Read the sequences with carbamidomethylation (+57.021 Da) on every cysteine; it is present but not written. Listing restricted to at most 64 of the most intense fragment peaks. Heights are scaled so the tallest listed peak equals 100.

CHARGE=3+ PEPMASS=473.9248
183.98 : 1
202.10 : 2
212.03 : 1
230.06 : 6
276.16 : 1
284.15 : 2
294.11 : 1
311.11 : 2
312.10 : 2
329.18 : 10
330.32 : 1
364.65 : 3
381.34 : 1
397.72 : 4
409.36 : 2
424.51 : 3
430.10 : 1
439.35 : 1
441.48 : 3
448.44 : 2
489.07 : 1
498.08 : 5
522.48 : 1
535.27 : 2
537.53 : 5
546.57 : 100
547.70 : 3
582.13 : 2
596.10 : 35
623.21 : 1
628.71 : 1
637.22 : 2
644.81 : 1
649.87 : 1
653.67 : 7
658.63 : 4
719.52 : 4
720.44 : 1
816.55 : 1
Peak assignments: b2 230.06, b3-17 312.10, b3 329.18, y9^3 364.65, y10^3 397.72, y7^2 441.48, y8^2 498.08, y9-18^2 537.53, y9^2 546.57, y10^2 596.10, y11^2 653.67
Match: NDVPLRYGTKKE (0.99)
Modified residues: none | Calculated mass: 1418.7518 Da | Mass error: +0.6 ppm | Bond coverage: 5 of 11 | Source protein: Isopentenyl-diphosphate delta-isomerase (idi1, Q10132) | Residues: 30-41 | Species: Schizosaccharomyces pombe | Order taken from the database: R6-E12

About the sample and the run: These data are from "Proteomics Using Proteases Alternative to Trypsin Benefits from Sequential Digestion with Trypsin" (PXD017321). The sample is from Schizosaccharomyces pombe OY26. The study compares proteases alternative to trypsin (elastase, AspN, GluC, chymotrypsin, proteinase K), alone or in sequential digestion with trypsin, for protein identification and sequence coverage in fission yeast whole cell lysates. The runs deposited here are replicate digests of one lysate with AspN or GluC. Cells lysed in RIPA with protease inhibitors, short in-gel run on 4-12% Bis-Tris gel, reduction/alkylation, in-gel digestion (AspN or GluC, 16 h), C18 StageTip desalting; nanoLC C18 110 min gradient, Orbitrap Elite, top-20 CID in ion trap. Conditions of this sample: strain: oy26; material: whole cell lysate; extract: in-gel digest with GluC. Protease: Glu-C. Peptides were fragmented with CID and the spectra were recorded on LTQ Orbitrap Elite. Fragments were measured at unit resolution, so match them within 0.5 m/z.